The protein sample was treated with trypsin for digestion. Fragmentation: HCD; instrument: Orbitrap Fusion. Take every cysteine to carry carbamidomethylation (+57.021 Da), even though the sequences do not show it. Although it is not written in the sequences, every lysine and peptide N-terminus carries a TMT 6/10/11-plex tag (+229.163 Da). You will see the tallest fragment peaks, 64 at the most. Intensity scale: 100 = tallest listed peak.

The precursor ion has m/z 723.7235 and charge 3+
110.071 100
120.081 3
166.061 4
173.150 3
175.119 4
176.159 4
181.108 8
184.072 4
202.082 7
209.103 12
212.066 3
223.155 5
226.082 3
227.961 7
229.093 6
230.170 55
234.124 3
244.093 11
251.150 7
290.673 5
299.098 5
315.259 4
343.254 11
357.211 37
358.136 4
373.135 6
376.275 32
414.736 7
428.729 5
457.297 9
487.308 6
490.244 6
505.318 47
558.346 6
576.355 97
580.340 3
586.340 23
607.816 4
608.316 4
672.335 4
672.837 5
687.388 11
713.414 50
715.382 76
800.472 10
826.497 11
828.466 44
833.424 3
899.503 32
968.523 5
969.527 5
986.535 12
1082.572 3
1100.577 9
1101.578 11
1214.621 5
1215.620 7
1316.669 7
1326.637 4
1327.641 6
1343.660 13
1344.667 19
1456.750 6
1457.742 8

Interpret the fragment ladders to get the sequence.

A precursor at m/z 723.7235 with charge 3+ means a neutral mass of 2168.149 Da.

The y ions, taken from the C-terminus, build up from water plus a proton (19.018):
y1 376.275: +357.257 = K(+229.16)
y2 505.318: +129.043 = E
y3 576.355: +71.037 = A
y4 713.414: +137.059 = H
y5 826.497: +113.083 = L/I
Step from the last y ion to MH+: 1342.66 = an open gap

Start at 1.007 (a proton) and follow the b series from the N-terminus:
b1 343.254: +342.247 = L/I with the terminal +229.16
b2 457.297: +114.043 = N
b3 586.340: +129.043 = E
b4 715.382: +129.042 = E
b5 828.466: +113.084 = L/I
b6 899.503: +71.037 = A
b7 986.535: +87.032 = S
b8 1100.577: +114.042 = N
b9 1214.621: +114.044 = N
b10 1343.660: +129.039 = E
b11 1456.750: +113.090 = L/I

matched_peptide = LNEEIASNNELHAEK; calculated_mass = 2168.148 Da. The masses do not tell L from I, so that choice is not read from the ladders.

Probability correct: 99%
Matched peaks: imm. H at 110.071; internal HA-CO at 181.108; internal SN-H2O at 184.072; internal SN at 202.082; internal HA at 209.103; internal LH-CO at 223.155; internal NE-H2O at 226.082; internal NN at 229.093; tag ion at 230.170; internal NE at 244.093; internal LH at 251.150; a1 at 315.259; b1 at 343.254; y4²⁺ at 357.211; internal NNE at 358.136; internal NEE at 373.135; y1 at 376.275; b2 at 457.297; y2-H2O at 487.308; y2 at 505.318; a3 at 558.346; y3 at 576.355; b3 at 586.340; a4 at 687.388; y4 at 713.414; b4 at 715.382; a5 at 800.472; y5 at 826.497; b5 at 828.466; b6 at 899.503; b7-H2O at 968.523; b7-H2O isotope at 969.527; b7 at 986.535; b8-H2O at 1082.572; b8 at 1100.577; b8 isotope at 1101.578; b9 at 1214.621; b9 isotope at 1215.620; b10-NH3 at 1326.637; b10-NH3 isotope at 1327.641; b10 at 1343.660; b10 isotope at 1344.667; b11 at 1456.750; b11 isotope at 1457.742